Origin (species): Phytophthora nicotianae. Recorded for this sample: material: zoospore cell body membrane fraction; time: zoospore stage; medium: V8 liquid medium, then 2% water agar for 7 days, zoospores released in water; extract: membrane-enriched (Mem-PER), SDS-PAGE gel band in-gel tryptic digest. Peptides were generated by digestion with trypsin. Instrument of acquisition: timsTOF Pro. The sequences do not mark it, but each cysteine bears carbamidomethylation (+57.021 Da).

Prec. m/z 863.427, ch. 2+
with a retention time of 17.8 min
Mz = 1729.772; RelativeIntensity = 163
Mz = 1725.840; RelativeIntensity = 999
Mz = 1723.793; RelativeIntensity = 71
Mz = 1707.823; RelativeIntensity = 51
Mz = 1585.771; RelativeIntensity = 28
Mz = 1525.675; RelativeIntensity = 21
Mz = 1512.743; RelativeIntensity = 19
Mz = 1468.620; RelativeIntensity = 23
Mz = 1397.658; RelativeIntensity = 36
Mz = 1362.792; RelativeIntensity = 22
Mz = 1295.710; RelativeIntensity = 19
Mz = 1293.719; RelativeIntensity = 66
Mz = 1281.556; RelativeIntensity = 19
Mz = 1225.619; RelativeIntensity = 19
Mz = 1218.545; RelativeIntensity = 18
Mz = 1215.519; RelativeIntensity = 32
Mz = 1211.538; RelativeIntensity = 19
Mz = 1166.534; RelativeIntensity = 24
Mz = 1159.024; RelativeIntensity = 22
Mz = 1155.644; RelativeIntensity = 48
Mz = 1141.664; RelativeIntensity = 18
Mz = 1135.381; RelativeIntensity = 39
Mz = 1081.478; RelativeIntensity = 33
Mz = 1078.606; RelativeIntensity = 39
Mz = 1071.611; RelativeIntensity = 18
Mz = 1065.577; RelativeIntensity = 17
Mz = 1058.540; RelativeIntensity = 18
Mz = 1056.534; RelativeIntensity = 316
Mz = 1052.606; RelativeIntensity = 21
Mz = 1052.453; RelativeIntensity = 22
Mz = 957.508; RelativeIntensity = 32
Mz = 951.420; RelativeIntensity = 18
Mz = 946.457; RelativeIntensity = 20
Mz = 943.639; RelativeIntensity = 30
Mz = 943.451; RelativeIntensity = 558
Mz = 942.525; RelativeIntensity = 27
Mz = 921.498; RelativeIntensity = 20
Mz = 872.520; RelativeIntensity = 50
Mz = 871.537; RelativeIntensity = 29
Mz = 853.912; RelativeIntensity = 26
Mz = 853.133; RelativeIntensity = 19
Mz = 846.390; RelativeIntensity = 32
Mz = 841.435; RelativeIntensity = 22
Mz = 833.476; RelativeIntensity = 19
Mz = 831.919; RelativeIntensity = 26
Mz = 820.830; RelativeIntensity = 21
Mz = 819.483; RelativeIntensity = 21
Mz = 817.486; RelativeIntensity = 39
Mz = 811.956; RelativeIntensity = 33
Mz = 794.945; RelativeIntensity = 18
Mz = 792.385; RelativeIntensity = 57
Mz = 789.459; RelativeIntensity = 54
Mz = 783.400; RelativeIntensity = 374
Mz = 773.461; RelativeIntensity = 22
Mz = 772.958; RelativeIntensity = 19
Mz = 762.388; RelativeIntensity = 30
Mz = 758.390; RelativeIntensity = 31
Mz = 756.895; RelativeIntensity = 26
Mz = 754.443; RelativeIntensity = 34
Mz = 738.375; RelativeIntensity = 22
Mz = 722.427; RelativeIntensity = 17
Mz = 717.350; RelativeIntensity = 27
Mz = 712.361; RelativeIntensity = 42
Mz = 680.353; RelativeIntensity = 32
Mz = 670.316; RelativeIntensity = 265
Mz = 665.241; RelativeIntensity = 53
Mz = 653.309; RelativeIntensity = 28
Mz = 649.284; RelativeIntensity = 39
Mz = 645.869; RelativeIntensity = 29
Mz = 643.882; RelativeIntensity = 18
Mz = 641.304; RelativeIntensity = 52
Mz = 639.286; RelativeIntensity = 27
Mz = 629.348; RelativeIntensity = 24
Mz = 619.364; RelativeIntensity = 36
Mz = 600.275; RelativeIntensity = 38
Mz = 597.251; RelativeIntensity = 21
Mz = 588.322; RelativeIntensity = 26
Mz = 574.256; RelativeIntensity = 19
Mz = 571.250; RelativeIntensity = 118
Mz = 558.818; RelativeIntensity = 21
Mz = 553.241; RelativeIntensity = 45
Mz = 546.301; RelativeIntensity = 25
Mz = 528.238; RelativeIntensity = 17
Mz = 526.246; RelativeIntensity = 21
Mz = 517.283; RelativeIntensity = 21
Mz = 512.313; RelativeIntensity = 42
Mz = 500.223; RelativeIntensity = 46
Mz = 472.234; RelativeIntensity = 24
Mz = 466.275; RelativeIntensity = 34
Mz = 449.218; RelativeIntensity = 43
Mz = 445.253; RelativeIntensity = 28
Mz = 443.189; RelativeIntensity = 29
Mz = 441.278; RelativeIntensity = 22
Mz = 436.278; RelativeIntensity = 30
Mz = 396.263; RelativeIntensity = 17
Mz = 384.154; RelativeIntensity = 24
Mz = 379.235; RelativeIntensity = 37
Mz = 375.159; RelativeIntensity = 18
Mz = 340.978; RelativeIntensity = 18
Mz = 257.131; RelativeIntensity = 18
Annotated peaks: precursor = 1725.840, y9 = 943.451, b10 = 783.400, y10 = 1056.534, b9 = 670.316, b8 = 571.250, y17++ = 792.385, b8-H2O = 553.241, y8 = 846.390, b6 = 443.189, y7 = 717.350, y9++ = 472.234, y16 = 1512.743
Suggested sequence: AAAGGDGAVLPEEGATSPR
Confidence: probable, 90%
Not ruled out: none
Modified residues: none
Formula: C71H116N22O28
Theoretical neutral mass: 1724.8329 Da
Cleavages seen: 8 of 18
Observed mass: 1724.839 Da